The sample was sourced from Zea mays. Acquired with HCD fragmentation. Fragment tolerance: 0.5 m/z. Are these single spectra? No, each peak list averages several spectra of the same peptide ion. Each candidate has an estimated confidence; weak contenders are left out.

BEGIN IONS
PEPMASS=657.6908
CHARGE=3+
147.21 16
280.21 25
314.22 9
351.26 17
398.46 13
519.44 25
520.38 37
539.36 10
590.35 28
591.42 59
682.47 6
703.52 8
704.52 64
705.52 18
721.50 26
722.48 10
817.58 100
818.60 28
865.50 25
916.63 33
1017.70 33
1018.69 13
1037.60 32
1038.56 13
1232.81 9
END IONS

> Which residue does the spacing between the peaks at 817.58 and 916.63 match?
The separation is 99.05, consistent with valine (V) at residue mass 99.07.

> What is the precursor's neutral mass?
Computed: 1970.051 Da. Method: (m/z − 1.00728) × 3.

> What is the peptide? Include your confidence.
AHAATSSIGSATVIIAMLEK
Confidence: 0.99
Runners-up: n/a

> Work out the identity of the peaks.
y1 147.21, b3 280.21, b4 351.26, b12-H2O^2 519.44, y4 520.38, b6 539.36, y5 591.42, y6 704.52, y6 iso1 705.52, b8-H2O 721.50, b8-H2O iso1 722.48, y7 817.58, y7 iso1 818.60, b10-H2O 865.50, y8 916.63, y9 1017.70, y9 iso1 1018.69, b12-H2O 1037.60, b12-H2O iso1 1038.56, y12 1232.81

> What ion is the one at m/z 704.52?
The m/z 704.52 peak is y6, meaning the last 6 residues (IAMLEK), charge 1+.